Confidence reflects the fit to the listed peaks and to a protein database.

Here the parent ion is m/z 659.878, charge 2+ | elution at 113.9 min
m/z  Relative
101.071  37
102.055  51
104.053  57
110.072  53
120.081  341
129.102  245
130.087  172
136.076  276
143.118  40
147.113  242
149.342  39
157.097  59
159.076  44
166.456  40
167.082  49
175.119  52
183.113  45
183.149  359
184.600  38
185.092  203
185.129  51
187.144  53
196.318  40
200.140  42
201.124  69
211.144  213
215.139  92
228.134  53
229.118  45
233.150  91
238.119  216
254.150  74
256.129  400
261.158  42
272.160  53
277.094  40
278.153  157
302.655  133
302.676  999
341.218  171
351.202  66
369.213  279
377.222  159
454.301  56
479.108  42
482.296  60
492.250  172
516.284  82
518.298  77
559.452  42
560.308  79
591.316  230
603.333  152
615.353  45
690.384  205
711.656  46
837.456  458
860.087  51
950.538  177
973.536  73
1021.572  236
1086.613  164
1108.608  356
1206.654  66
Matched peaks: [(147.113, "y1 +K"), (278.153, "y2 +M"), (377.222, "y3 +V"), (492.250, "y4 +D"), (591.316, "y5 +V"), (690.384, "y6 +V"), (837.456, "y7 +F"), (950.538, "y8 +L"), (1021.572, "y9 +A"), (1108.608, "y10 +S"), (603.333, "y11(2+) +P"), (211.144, "b2 +LP"), (369.213, "b4 +SA"), (482.296, "b5 +L"), (129.102, "y1-H2O"), (130.087, "y1-NH3"), (351.202, "b4-H2O"), (183.149, "a2"), (341.218, "a4"), (454.301, "a5"), (157.097, "int(PS-CO)"), (159.076, "int(SA)"), (167.082, "int(PS-H2O)"), (185.092, "int(PS)"), (185.129, "int(AL)"), (238.119, "int(PSA-H2O)"), (254.150, "int(SAL-H2O)"), (256.129, "int(PSA)"), (261.158, "int(LF)"), (272.160, "int(SAL)"), (516.284, "int(PSALF)"), (615.353, "int(PSALFV)"), (104.053, "imm M"), (120.081, "imm F")]
Assignment: LPSALFVVDVMK (99%)
Mods: none; Elemental formula: C62H103N13O16S; Intensity explained: 66%; Cleavages seen: 11 of 11; Measured neutral mass: 1317.741 Da; Order taken from the database: none

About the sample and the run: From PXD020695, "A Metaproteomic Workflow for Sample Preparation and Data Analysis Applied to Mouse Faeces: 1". Methodological study of metaproteomics on mouse faeces, assessing sample preparation (with or without low speed centrifugation to remove debris) and data analysis strategies such as metagenome-derived versus single-organism databases and one- versus two-step searches. Metaproteome results are compared with metagenome taxonomy and function. The sample: organism: mouse gut metagenome; material: faeces. The digest was prepared with trypsin. Instrument: Q Exactive HF, HCD.